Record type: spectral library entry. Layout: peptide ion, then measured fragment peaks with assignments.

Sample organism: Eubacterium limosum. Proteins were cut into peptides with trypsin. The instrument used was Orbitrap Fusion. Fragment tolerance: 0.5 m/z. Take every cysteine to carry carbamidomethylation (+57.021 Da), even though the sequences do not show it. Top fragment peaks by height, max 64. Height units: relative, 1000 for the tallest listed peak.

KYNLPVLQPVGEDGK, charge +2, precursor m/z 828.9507
501.24 150 <b4-H2O>
502.24 239 <b4-NH3>
505.36 124 <y5>
519.38 158 <b4>
613.13 416
614.06 534
614.70 182
667.46 160
675.30 101
681.48 166
683.35 125 <y7-H2O or y13(2+)>
701.44 668 <y7>
715.43 141 <b6>
723.06 101
729.61 931
738.67 263
763.18 101
765.50 137
767.68 117
776.18 159
777.27 1000
779.34 121
793.36 555
794.24 338
799.11 121
801.71 117
802.48 246
808.60 188
811.34 453
812.43 293
814.39 275
817.49 110
819.93 618 <parent-H2O(2+)>
820.66 200
883.71 144
894.78 170
942.54 198 <y9>
952.18 205
956.60 177 <b8>
957.61 144
974.49 136
979.54 226
1036.83 120
1113.91 178
1122.99 700
1138.61 856 <y11>
1139.73 907
1140.68 138
1144.62 112
1152.73 213 <b10>
1224.72 279
1225.73 281
1226.78 306
1228.11 105
1251.63 179 <y12>
1255.76 168
1256.80 728
1257.86 961
1258.91 668
1259.85 165
1338.83 114 <b12>
1365.83 157 <y13>
1453.83 111 <b13>
1454.84 248
Conf.: 99%

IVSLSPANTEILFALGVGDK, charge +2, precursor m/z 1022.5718
319.26 48 <y3>
383.24 38
464.50 36
475.25 104 <y5>
482.23 61 <b5-H2O>
500.36 59 <b5>
539.34 55
588.49 39 <y6>
659.42 135 <y7>
764.78 39
773.10 209 <y15(2+)>
806.44 153 <y8>
807.48 58 <y8+i>
816.42 103 <y16(2+)>
817.03 40
873.39 73
907.79 70
916.62 258 <y18(2+)>
919.57 132 <y9>
970.05 52
981.55 42
987.16 141
988.12 47
998.58 36
1001.18 57
1002.36 48
1005.27 39
1013.80 186 <parent-H2O(2+)>
1032.67 60 <y10>
1080.66 40
1101.06 39
1107.72 41 <b11-H2O>
1121.23 38
1145.94 40
1152.55 36
1161.76 63 <y11>
1217.86 42
1218.97 168
1219.82 56
1220.71 79 <b12-H2O>
1231.46 59
1262.71 86 <y12>
1263.78 45 <y12+i>
1284.69 49
1285.72 52
1341.80 149
1342.75 118
1367.93 48 <b13-H2O>
1376.87 85 <y13>
1385.90 42 <b13>
1410.96 41
1411.86 37
1456.71 47 <b14>
1504.82 43
1526.94 44 <y15-H2O>
1527.95 37
1544.87 1000 <y15>
1545.89 463 <y15+i>
1546.93 46
1552.02 48 <b15-H2O>
1576.80 37
1631.91 231 <y16>
1632.91 112 <y16+i>
1725.92 55 <b17>
Conf.: 99%